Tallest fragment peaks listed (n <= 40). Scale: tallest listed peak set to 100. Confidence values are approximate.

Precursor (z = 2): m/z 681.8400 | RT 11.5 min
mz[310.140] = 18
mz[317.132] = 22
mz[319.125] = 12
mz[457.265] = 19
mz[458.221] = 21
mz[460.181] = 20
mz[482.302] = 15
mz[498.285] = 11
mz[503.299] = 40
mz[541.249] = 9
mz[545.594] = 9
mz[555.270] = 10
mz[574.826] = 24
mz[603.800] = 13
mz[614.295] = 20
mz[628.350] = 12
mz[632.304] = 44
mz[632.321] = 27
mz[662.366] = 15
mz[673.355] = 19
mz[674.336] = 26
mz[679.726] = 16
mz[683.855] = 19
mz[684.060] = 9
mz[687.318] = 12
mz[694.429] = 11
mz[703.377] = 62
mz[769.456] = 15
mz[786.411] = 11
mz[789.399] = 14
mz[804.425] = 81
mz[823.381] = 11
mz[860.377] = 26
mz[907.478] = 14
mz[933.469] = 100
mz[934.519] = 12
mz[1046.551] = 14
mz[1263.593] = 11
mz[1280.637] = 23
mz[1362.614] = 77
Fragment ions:
317.132  b3
503.299  y4
541.249  b5-H2O
603.800  y10²⁺
632.304  y11²⁺
703.377  y6
786.411  y7-H2O
804.425  y7
860.377  b8
933.469  y8
1046.551  y9
1263.593  y11
ID: VGC(cam)LETAEEAKR (0.99)
PTMs: carbamidomethylation on C3 | Elemental formula: C55H95N17O21S | Error: +3.3 ppm | Intensity explained: 46% | Cleavages seen: 7 of 11 | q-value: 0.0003 | Source protein: Myosin-9 (Myh9, Q8VDD5) | Species: Mus musculus

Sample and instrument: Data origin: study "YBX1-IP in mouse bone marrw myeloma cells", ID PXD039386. The analysed material came from Mus musculus. The sample: material: bone marrow myeloma cells; treatment: immunoprecipitation with anti-YBX1 antibody; extract: YBX1 immunoprecipitate, in-gel trypsin digest. Protease used: trypsin. Acquired on Q Exactive HF with CID.